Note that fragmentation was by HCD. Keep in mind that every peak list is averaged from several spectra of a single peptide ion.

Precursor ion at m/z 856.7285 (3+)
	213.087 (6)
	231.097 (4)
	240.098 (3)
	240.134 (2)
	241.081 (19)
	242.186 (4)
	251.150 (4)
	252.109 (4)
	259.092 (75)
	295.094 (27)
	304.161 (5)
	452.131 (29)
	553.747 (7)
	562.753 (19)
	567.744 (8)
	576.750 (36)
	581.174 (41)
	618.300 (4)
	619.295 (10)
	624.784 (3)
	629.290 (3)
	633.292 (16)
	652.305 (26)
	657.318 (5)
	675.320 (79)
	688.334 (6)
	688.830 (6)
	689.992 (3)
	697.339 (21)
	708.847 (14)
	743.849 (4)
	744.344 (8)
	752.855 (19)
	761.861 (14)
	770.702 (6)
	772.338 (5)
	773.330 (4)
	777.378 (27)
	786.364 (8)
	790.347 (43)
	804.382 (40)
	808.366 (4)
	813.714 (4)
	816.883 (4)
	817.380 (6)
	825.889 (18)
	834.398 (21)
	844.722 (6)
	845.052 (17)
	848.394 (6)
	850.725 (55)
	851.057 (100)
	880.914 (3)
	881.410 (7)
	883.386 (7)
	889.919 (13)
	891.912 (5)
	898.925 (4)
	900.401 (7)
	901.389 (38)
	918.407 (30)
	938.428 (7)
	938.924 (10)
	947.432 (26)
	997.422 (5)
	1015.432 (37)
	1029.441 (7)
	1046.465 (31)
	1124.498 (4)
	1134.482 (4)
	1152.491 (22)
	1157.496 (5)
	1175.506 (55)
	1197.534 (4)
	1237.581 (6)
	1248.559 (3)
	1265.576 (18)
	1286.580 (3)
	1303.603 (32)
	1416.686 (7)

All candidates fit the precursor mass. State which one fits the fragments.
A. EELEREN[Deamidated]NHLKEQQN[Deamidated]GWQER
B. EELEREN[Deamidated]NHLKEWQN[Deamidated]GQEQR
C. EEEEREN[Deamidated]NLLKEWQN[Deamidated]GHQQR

A.

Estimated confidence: 0.95
Fragment ions: 231.10 [a2]; 241.08 [b2-18]; 242.19 [int(LK)]; 251.15 [int(HL)]; 252.11 [int(NH)]; 259.09 [b2]; 304.16 [y2]; 567.74 [b9-18(2+)]; 576.75 [b9(2+)]; 618.30 [y4]; 624.78 [b10-17(2+)]; 633.29 [b10(2+)]; 652.31 [y10(2+)]; 657.32 [b5]; 675.32 [y5]; 688.33 [b11-18(2+)]; 688.83 [b11-17(2+)]; 697.34 [b11(2+)]; 708.85 [y11(2+)]; 752.86 [b12-18(2+)]; 761.86 [b12(2+)]; 770.70 [y18(3+)]; 772.34 [y6-18]; 773.33 [y6-18 iso1]; 777.38 [y12(2+)]; 786.36 [b6]; 790.35 [y6]; 813.71 [y19(3+)]; 816.88 [b13-18(2+)]; 817.38 [b13-17(2+)]; 825.89 [b13(2+)]; 834.40 [y13(2+)]; 850.73 [precursor-18(3+)]; 851.06 [precursor-17(3+)]; 880.91 [b14-18(2+)]; 881.41 [b14-17(2+)]; 883.39 [b7-18]; 889.92 [b14(2+)]; 891.91 [y14(2+)]; 900.40 [y7-18]; 901.39 [b7]; 918.41 [y7]; 938.43 [b15-18(2+)]; 938.92 [b15-17(2+)]; 947.43 [b15(2+)]; 997.42 [b8-18]; 1015.43 [b8]; 1029.44 [y8-17]; 1046.47 [y8]; 1124.50 [b18-17(2+)]; 1134.48 [b9-18]; 1152.49 [b9]; 1157.50 [y9-18]; 1175.51 [y9]; 1197.53 [b19(2+)]; 1237.58 [a10]; 1248.56 [b10-17]; 1265.58 [b10]; 1286.58 [y10-17]; 1303.60 [y10]; 1416.69 [y11]